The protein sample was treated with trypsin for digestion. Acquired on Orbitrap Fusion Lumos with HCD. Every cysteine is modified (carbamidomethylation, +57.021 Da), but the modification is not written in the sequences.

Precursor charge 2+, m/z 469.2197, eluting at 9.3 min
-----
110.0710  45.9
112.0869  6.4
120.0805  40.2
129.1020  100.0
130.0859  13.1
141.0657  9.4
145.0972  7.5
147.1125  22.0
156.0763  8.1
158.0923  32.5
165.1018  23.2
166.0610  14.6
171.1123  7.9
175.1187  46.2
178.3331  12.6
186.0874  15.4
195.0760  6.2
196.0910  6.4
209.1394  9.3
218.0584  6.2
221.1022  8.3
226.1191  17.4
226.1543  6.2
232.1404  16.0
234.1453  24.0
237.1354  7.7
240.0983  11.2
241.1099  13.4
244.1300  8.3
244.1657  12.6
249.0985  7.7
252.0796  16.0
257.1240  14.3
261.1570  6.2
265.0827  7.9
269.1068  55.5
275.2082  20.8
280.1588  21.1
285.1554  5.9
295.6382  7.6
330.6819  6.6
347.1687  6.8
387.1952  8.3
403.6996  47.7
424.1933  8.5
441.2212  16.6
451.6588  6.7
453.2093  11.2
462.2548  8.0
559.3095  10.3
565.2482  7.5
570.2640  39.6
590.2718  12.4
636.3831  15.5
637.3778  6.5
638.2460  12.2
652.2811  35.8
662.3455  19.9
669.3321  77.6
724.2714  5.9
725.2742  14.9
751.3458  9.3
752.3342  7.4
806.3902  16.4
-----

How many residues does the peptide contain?
The peptide is 7 residues long.

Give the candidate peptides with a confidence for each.
* MHVEHER (very strong)

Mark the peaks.
imm. H (110.0710), imm. R-NH3 (112.0869), y1-NH3 (158.0923), y1 (175.1187), a2 (241.1099), b2 (269.1068), y6^2+ (403.6996), y3-NH3 (424.1933), y3 (441.2212), y4 (570.2640), y5 (669.3321), y6 (806.3902)

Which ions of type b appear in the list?
b2.

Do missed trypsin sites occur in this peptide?
Missed sites: 0.

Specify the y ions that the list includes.
y1, y3, y4, y5 and y6.

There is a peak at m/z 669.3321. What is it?
That's y5 at m/z 669.3321, in other words the last 5 residues (VEHER), charge 1+.